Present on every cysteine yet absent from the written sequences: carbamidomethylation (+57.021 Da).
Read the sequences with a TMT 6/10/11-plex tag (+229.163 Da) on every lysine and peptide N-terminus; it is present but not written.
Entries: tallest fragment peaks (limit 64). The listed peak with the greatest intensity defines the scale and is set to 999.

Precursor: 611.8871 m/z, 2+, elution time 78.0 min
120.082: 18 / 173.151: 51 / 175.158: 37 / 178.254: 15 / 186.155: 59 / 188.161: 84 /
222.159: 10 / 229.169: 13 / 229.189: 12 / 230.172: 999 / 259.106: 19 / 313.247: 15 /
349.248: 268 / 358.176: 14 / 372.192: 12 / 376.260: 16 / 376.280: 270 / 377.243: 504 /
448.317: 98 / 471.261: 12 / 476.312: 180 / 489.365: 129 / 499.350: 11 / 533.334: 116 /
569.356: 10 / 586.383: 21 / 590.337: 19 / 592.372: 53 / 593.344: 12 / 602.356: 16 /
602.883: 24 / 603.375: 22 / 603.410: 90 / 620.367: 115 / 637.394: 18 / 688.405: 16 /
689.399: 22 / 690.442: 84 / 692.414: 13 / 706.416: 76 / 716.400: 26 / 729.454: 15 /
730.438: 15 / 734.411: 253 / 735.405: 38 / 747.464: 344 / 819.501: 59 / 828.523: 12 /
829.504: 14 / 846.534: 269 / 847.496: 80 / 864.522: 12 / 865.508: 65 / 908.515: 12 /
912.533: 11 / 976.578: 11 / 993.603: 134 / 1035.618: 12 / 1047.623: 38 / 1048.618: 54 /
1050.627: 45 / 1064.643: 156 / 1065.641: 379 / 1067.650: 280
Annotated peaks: y1 at 376.280, y2 at 489.365, y3 at 603.410, y4 at 690.442, y5 at 747.464, y6 at 846.534, b1 at 377.243, b2 at 476.312, b3 at 533.334, b4 at 620.367, b5 at 734.411, b6 at 847.496, y3-NH3 at 586.383, y5-H2O at 729.454, y5-NH3 at 730.438, y6-H2O at 828.523, y6-NH3 at 829.504, b4-H2O at 602.356, b5-H2O at 716.400, a1 at 349.248, a2 at 448.317, a4 at 592.372, a5 at 706.416, a6 at 819.501, precursor-H2O++ at 602.883, precursor-NH3++ at 603.375, int. GSN at 259.106, int. VGSN at 358.176, int. GSNL at 372.192, imm(F) at 120.082, cleaved tag at 230.172
Suggested sequence: FVGSNLK (99%)
Elemental formula: C51[13C]8H97N11[15N]2O14
Calculated mass: 1221.7487 Da
Precursor mass error: +8.9 ppm
From protein: Uncharacterized protein (Dhaf_0247, B8G0P6)
Residues the ladder does not order: none

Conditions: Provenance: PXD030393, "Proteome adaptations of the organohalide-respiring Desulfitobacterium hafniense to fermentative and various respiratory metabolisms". The analysed material came from Desulfitobacterium hafniense DCB-2. The digestion used trypsin. MS instrument: Orbitrap Fusion Lumos | fragmentation: HCD.